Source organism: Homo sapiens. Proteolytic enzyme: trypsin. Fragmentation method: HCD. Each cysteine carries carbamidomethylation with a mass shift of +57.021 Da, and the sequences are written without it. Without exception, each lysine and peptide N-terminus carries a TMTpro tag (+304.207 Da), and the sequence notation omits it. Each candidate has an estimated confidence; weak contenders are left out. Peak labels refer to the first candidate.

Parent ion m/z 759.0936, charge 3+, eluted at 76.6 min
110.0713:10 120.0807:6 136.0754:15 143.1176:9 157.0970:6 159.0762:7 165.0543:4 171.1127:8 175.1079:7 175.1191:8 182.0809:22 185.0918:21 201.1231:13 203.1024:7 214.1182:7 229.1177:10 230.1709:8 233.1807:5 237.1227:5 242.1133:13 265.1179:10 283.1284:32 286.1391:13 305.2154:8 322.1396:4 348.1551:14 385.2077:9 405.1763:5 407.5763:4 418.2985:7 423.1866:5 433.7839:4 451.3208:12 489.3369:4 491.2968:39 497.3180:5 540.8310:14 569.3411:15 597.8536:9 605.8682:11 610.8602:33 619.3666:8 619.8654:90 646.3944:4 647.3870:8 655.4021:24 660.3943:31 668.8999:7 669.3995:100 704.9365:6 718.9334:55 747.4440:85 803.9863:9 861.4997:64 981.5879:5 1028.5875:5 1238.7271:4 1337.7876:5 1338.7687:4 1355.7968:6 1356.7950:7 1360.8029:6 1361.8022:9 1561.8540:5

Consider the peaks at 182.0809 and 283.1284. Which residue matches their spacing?
The gap is 101.0475, which matches threonine (T), residue mass 101.0477.

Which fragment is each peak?
182.0809 y1, 283.1284 y2, 433.7839 b2++, 981.5879 b3, 491.2968 b3++, 540.8310 b4++, 569.3411 b5++, 1238.7271 b6, 619.8654 b6++, 1337.7876 b7, 669.3995 b7++, 718.9334 b8++, 747.4440 b9++, 803.9863 b10++, 861.4997 b11++, 265.1179 y2-H2O, 423.1866 y4-H2O, 610.8602 b6-H2O++, 660.3943 b7-H2O++, 143.1176 internal GI-CO, 157.0970 internal VG, 159.0762 internal GT, 171.1127 internal GI, 175.1079 internal TT-CO, 185.0918 internal TT-H2O, 201.1231 internal TV, 203.1024 internal TT, 229.1177 internal ID, 286.1391 internal GID, 385.2077 internal VGID, 136.0754 imm Y, 305.2154 tag ion

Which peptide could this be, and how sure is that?
KEDVGTVVGIDLGTTY
Probability: 99%